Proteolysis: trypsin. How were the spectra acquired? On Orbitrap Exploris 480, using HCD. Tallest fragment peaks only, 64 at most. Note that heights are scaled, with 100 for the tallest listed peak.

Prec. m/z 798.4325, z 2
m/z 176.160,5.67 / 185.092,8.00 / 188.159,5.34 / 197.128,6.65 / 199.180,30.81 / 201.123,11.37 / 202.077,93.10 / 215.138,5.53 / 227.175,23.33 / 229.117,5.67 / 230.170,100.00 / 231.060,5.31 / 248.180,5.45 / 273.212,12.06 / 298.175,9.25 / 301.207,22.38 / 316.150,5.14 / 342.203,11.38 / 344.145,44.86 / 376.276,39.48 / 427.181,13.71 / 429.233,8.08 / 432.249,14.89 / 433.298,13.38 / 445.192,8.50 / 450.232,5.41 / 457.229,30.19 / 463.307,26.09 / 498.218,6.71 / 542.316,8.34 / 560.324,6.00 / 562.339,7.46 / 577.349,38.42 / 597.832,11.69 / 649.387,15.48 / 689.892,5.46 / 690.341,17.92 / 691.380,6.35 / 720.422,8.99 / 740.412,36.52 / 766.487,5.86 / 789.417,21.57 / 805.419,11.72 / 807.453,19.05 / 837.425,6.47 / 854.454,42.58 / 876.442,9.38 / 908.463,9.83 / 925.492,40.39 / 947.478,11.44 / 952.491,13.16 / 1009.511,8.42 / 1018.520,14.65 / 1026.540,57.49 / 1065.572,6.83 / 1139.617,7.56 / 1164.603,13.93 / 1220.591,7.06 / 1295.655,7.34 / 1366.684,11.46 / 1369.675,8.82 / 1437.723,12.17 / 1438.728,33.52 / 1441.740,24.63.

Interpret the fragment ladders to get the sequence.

Neutral mass 1594.850 Da (precursor m/z 798.4325, 2+).

The y ions, taken from the C-terminus, build up from water plus a proton (19.018):
y1 376.276: +357.258 = K(+229.16)
y2 463.307: +87.031 = S
y3 577.349: +114.042 = N
y4 740.412: +163.063 = Y
y5 854.454: +114.042 = N
y6 925.492: +71.038 = A
y7 1026.540: +101.048 = T
y8 1139.617: +113.077 = L/I
y10 1369.675: +230.058 = maybe D + D
Subtract the last y ion from the whole peptide (MH+): 226.18 = maybe L/I + L/I

Here is the b series, read from the N-terminus and starting from a proton (1.007):
b2 227.175: +226.168 = maybe L/I + L/I
b3 342.203: +115.028 = D
b4 457.229: +115.026 = D

So far the sequence reads (226.168 Da)DDLTANYNSK(tmt), with masses in place of the unread parts. L = Leu or Ile.

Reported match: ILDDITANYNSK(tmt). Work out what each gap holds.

IL weighs 226.168, for the gap of 226.168.
Total: 1594.841 Da calculated, 1594.850 Da from the precursor.

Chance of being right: 90%
Fragment ions: y1 +K(tmt) (376.276) | y2 +S (463.307) | y3 +N (577.349) | y4 +Y (740.412) | y5 +N (854.454) | y6 +A (925.492) | y7 +T (1026.540) | y8 +I (1139.617) | y10 +DD (1369.675) | b2 +IL (227.175) | b3 +D (342.203) | b4 +D (457.229) | y3-NH3 (560.324) | y5-NH3 (837.425) | y6-NH3 (908.463) | y7-NH3 (1009.511) | a2 (199.180) | a4 (429.233) | parent-H2O 2+ (789.417) | LDD internal (344.145) | DDIT internal (445.192) | cleaved tag (230.170)